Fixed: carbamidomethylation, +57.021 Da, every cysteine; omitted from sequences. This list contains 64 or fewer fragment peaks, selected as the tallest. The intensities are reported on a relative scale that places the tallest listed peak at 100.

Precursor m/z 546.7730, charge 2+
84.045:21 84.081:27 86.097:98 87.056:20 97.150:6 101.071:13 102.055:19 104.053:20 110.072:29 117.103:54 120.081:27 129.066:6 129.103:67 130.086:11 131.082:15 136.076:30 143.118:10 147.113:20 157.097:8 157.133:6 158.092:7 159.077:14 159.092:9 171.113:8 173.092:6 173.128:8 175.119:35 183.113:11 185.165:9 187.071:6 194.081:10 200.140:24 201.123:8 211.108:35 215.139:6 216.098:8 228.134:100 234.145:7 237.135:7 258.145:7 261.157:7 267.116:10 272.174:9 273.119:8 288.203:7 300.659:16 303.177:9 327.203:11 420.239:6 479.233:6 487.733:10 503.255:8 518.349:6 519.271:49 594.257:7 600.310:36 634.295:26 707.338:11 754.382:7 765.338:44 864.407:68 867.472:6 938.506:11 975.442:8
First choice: SANILDSMNK - 0.98
Modifications: none
Molecular formula: C44H77N13O17S
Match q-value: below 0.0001
Observed mass: 1091.531 Da
Order not fixed by the main ion series: S7-M8
Ions assigned: imm L/I (86.097), y_1-18 (129.103), imm K-17 (84.081), y_1 (147.113), imm M (104.053), imm N (87.056), a_2 (131.082), b_2 (159.077), y_1-17 (130.086), y_6 (707.338), y_9(2+) (503.255), b_3 (273.119), y_2 (261.157), y_5 (594.257), y_4 (479.233)
Probable second peptide in the scan: VQVMDACLR, charge 2, m/z 546.27; its peaks: y_1 (175.119), b_2 (228.134), y_2 (288.203), b_3 (327.203), y_4 (519.271), y_5 (634.295), y_6 (765.338), y_7 (864.407)

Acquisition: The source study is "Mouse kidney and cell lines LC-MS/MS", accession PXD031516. The sample material stems from Mus musculus. Tissue lysed, protein reduced/alkylated, digested (Trypsin/Lys-C on S-traps or LysN in urea), MCX/C18 cleanup; nanoLC C18 on Q Exactive Plus (top10 DDA) or EvoSep One with Orbitrap Fusion (DIA, 16 m/z windows). Protease for the digest: trypsin. Fragmentation used: HCD.